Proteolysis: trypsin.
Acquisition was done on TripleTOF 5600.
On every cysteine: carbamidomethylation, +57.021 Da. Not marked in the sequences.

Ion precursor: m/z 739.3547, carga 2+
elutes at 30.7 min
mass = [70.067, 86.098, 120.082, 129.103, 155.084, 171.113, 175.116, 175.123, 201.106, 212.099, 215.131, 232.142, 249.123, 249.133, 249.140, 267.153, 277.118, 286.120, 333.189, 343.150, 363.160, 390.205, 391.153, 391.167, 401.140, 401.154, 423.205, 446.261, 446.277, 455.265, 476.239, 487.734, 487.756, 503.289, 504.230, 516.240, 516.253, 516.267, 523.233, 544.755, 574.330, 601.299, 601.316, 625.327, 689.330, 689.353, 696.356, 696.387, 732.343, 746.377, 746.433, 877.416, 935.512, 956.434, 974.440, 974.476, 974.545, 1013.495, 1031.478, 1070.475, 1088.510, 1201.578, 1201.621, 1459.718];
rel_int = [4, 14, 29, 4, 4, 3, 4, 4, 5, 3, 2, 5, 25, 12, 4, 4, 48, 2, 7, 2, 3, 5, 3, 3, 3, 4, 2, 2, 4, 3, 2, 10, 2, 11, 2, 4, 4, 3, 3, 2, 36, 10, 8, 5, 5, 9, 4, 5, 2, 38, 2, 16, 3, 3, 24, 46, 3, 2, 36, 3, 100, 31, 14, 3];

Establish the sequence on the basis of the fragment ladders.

Given a precursor m/z of 739.3547 and a charge of 2+, the neutral mass equals 1476.695 Da.

y series, C-terminal end first, starting from the mass of water plus a proton (19.018):
y1 175.116: +156.098 = R
y2 232.142: +57.026 = G
y3 333.189: +101.047 = T
y4 446.277: +113.088 = L/I
y5 503.289: +57.012 = G
y6 574.330: +71.041 = A
y7 689.353: +115.023 = D
y8 746.377: +57.024 = G
y9 877.416: +131.039 = M
y10 974.476: +97.060 = P
y11 1031.478: +57.002 = G
y12 1088.510: +57.032 = G
y13 1201.578: +113.068 = L/I
Last y ion to whole peptide (MH+): 276.12 = a gap that could be E + F

Reading the b ions from the N-terminus, with a proton (1.007) as the start:
b2 277.118: +276.111 = a gap that could be E + F
b3 390.205: +113.087 = L/I
b(n) 601.299: +211.094 = a gap that could be N + P
b(n) 732.343: +131.044 = M

Putting the steps together: [276.111]LGGPMGDAGLTGR. This is not a full sequence. Each L may be isoleucine.

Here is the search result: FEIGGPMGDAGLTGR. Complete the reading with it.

276.111 = FE (calculated 276.111)
The whole peptide comes to 1476.703 Da, against 1476.695 measured.

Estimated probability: 0.99
Explained peaks: 1088.51: y12 | 277.12: b2 | 974.48: y10 | 746.38: y8 | 574.33: y6 | 1031.48: y11 | 1201.58: y13 | 120.08: F immonium | 249.12: a2 | 877.42: y9 | 86.10: L/I immonium | 503.29: y5 | 601.30: b6 | 487.73: y10++ | 689.35: y7 | 333.19: y3 | 232.14: y2 | 390.21: b3 | 516.25: y11++ | 70.07: P immonium | 175.12: y1 | 446.28: y4 | 171.11: int IG | 286.12: int GPM | 544.76: y12++ | 1013.50: y11-H2O | 732.34: b7